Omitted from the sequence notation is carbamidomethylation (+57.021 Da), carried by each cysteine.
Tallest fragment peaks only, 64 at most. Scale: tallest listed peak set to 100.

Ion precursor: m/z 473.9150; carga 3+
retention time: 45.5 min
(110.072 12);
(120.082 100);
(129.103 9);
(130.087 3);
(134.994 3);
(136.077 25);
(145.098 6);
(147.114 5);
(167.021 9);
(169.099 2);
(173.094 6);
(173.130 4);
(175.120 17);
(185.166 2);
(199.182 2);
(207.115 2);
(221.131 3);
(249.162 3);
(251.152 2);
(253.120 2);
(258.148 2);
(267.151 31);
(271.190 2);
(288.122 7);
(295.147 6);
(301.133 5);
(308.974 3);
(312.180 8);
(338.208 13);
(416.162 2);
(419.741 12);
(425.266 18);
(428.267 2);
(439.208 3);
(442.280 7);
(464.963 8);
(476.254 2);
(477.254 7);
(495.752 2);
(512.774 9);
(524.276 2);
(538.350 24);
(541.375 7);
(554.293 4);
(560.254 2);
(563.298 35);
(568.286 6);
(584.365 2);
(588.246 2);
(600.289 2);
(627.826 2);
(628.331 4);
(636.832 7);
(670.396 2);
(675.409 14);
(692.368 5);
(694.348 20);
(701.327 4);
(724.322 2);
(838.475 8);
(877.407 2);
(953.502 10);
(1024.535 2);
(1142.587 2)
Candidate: FFTADYHLLHR - 0.99
Precursor mass error: +9.6 ppm
Intensity explained: 74%
Bonds covered: 10 of 10
Measured neutral mass: 1418.723 Da
Peak identities: 110.072 = immonium H, 120.082 = immonium F, 136.077 = immonium Y, 145.098 = TA-CO internal, 173.094 = TA internal, 175.120 = y1+, 251.152 = HL internal, 267.151 = a2+, 288.122 = TAD internal, 295.147 = b2+, 301.133 = YH internal, 312.180 = y2+, 338.208 = y5++, 416.162 = DYH internal, 419.741 = y6++, 425.266 = y3+, 477.254 = y7++, 512.774 = y8++, 538.350 = y4+, 554.293 = y9-H2O++, 563.298 = y9++, 627.826 = y10-H2O++, 636.832 = y10++, 675.409 = y5+, 838.475 = y6+, 953.502 = y7+, 1024.535 = y8+

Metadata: This sample is of Homo sapiens origin. The spectra were recorded with HCD fragmentation.